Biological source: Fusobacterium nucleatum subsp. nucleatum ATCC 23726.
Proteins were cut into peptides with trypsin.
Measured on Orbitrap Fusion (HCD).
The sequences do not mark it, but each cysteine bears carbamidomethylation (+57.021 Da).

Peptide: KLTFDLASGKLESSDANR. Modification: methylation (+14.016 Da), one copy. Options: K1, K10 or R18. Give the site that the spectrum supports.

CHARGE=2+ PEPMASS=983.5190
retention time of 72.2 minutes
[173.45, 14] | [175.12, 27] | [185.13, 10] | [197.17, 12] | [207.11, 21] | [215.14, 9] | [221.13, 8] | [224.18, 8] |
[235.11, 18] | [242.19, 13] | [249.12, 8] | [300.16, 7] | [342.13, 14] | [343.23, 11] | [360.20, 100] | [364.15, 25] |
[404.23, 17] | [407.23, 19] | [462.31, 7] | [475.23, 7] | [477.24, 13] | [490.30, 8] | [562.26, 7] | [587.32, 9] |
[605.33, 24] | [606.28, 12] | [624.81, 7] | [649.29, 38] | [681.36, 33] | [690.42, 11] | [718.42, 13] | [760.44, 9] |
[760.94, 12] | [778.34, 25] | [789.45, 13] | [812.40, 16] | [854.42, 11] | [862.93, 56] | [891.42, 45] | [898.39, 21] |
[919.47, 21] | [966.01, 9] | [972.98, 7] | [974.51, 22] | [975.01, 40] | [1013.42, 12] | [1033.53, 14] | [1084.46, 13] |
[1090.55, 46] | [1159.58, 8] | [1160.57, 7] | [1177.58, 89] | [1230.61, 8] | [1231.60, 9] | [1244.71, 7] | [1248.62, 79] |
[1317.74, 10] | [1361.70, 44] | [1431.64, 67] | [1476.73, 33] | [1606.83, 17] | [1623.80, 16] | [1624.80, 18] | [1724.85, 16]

Site assignment: K10 (KLTFDLASGK[Methyl]LESSDANR). Judged by y3 at 360.20, y6 at 649.29 and y8 at 891.42, the fit is to K10 and not to R18. A fit to y16^2 at 862.93, y11 at 1177.58 and y12 at 1248.62 is obtained with K10 and not with K1.

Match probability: 90%
Interpreted peaks: {"y3": 360.20, "y11": 1177.58, "y12": 1248.62, "y16^2": 862.93, "y10": 1090.55, "y8": 891.42, "y13": 1361.70, "prec-NH3^2": 975.01, "y6": 649.29, "y14": 1476.73, "y13^2": 681.36, "y1": 175.12, "int TFD": 364.15, "y7": 778.34, "b5": 605.33, "prec-H2O^2": 974.51, "y17^2": 919.47, "y15 iso1": 1624.80, "b15": 1606.83, "y15": 1623.80, "y15^2": 812.40, "y16": 1724.85, "y9": 1033.53, "b2": 242.19, "int LTFD": 477.24, "b7": 789.45, "b6": 718.42, "y16-NH3^2": 854.42, "b3": 343.23, "a6": 690.42, "int LA": 185.13, "b12": 1317.74, "y12-NH3": 1231.60, "int LT": 215.14, "b5-H2O": 587.32, "b4": 490.30, "int TF-CO": 221.13, "b2-H2O": 224.18, "int TF": 249.12, "y11-H2O": 1159.58, "y12-H2O": 1230.61, "int DLA": 300.16, "y5": 562.26, "y11-NH3": 1160.57, "a4": 462.31, "y12^2": 624.81, "y4": 475.23}